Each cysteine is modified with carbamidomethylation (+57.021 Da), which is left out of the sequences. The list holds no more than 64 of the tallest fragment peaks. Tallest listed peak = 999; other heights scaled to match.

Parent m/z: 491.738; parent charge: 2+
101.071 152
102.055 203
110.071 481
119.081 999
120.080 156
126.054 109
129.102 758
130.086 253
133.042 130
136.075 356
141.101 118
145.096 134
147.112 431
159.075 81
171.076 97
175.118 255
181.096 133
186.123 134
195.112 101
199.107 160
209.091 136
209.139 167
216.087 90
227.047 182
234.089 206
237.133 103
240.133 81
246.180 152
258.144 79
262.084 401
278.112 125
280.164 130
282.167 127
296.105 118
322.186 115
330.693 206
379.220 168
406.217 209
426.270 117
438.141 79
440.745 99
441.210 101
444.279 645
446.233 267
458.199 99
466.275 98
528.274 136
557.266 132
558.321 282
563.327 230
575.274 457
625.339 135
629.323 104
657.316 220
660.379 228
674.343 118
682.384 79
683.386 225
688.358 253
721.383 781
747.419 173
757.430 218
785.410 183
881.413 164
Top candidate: TCYNPTVK
Assignment confidence: 99%
Alternatives: none in contention
Elemental formula: C42H67N11O14S; Intensity explained: 36%; Backbone bonds with an ion: 6 of 7; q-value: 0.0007; Protein match: Uncharacterized protein LOC116295159 (LOC116295159, A0A6P8HTM5); Residues: 330-337
Assigned peaks: y6+ 721.38, y1-H2O+ 129.10, y4+ 444.28, y1+ 147.11, b2+ 262.08, immonium Y 136.08, y5+ 558.32, y1-NH3+ 130.09, a2+ 234.09, y7+ 881.41, y2+ 246.18, immonium C(cam) 133.04, y4-H2O+ 426.27, y7++ 441.21, int. CYN 438.14

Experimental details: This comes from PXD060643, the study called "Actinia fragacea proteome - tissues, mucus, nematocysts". Sample source (organism): Actinia fragacea. Sample details: extract: SDT buffer protein extract, trypsin digest. enzyme=trypsin. The experiment used Q Exactive HF as its mass spectrometer.